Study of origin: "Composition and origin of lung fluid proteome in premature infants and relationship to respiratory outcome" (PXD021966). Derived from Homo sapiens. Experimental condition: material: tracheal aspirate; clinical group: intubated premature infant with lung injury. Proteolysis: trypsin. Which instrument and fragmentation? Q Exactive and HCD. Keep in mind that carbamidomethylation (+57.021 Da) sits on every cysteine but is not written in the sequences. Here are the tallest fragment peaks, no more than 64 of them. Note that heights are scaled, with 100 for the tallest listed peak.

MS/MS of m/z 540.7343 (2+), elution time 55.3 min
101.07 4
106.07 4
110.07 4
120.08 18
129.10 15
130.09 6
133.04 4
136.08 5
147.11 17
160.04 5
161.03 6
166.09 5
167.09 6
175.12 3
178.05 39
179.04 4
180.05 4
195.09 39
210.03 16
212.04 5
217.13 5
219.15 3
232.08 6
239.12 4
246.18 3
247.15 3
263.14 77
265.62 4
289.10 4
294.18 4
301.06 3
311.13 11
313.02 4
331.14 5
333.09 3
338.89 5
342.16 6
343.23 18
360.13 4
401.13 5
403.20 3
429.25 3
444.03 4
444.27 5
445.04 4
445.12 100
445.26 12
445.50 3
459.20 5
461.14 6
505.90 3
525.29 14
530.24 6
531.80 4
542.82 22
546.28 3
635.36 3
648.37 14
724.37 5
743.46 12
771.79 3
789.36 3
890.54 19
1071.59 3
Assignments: y2 263.14, imm(F) 120.08, b6 530.24, b2 232.08, b3 331.14, b5 459.20, y1 166.09, a1 133.04, imm(Q) 101.07
Suggested sequence: CAVGAACQPF
Confidence in the match: near certain, 99%
Other possibilities: none
Elemental formula: C45H69N13O14S2
Mass error: +1.1 ppm
Bond coverage: 6 of 9
Protein match: Folate receptor alpha (FOLR1, P15328)
Observed mass: 1079.454 Da
Cleavage: one end was not made by the enzyme
Order not shown by the fragments: C1-A2, G4-A5, C7-Q8